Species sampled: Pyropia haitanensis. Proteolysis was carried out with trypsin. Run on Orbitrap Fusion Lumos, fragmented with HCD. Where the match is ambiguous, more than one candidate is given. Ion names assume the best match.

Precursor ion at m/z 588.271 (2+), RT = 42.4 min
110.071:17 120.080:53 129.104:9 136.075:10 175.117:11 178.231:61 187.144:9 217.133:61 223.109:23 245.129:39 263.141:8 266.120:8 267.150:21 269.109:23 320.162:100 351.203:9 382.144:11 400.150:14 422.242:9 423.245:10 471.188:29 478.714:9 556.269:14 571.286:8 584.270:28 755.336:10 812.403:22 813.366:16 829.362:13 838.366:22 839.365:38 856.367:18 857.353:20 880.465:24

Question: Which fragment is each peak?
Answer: y2 at 223.109, y3 at 320.162, b2 at 269.109, b3 at 400.150, b4 at 471.188, b5 at 584.270, b7 at 755.336, b3-H2O at 382.144, b8-H2O at 838.366, b8-NH3 at 839.365, int(PF-CO) at 217.133, int(PF) at 245.129, H immonium at 110.071, F immonium at 120.080

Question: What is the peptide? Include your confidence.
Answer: {"HMMALNGTPFG": "confident"}

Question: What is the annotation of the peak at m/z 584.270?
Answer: m/z 584.270 corresponds to b5, i.e. the first 5 residues (HMMAL), charge 1+.

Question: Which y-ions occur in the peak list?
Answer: y2 and y3.

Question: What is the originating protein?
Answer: Uncharacterized protein (I4F81_004043, A0ACC3BUS2, Pyropia yezoensis), residues 104 to 114.

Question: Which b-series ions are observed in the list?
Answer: b2, b3, b4, b5 and b7.